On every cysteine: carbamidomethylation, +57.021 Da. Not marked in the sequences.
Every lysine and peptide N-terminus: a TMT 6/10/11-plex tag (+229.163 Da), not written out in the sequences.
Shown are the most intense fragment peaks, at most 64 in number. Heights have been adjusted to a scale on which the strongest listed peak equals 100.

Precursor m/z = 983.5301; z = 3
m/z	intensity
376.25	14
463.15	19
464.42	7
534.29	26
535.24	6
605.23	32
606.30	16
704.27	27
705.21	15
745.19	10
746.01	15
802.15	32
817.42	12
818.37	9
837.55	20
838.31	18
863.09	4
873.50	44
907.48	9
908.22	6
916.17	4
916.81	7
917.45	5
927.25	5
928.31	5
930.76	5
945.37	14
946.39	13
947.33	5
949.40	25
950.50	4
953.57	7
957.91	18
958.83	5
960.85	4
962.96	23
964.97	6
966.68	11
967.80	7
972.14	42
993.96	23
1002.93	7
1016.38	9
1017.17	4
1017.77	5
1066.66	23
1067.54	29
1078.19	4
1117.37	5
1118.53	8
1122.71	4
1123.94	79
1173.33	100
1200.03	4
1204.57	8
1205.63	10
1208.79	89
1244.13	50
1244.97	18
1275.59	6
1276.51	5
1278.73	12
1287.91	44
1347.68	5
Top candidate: YEELIVCSHEIAASTAQLVAASK
Estimated confidence: 99%
Formula: C124[13C]8H216N30[15N]2O41S | Precursor mass error: -1.6 ppm | Intensity explained: 37% | From protein: Huntingtin-interacting protein 1-related protein (Hip1r, Q9JKY5) | Protein positions: 900-922 | Taxon: Mus musculus | Observed mass: 2947.568 Da
Peaks accounted for:
* 376.25 = y1
* 463.15 = y2
* 534.29 = y3
* 535.24 = y3 M+1
* 605.23 = y4
* 606.30 = y4 M+1
* 704.27 = y5
* 705.21 = y5 M+1
* 745.19 = b10++
* 802.15 = b11++
* 817.42 = y6
* 837.55 = b12++
* 907.48 = b14-H2O++ or y16++
* 916.81 = b14++
* 945.37 = y7
* 957.91 = b15-H2O++
* 966.68 = b15++
* 1016.38 = y8
* 1066.66 = b17++
* 1118.53 = b7-H2O
* 1204.57 = y10
* 1244.13 = b21++
* 1275.59 = y11
* 1276.51 = y11 M+1
* 1278.73 = y22++

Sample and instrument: Sample organism: Mus musculus. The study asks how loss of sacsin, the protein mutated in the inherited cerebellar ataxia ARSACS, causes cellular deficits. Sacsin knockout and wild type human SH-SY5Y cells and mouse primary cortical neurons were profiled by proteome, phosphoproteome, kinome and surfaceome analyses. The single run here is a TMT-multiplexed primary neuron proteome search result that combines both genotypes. Cleavage enzyme: trypsin. For these spectra the fragmentation method was CID. Fragment tolerance: 0.5 m/z.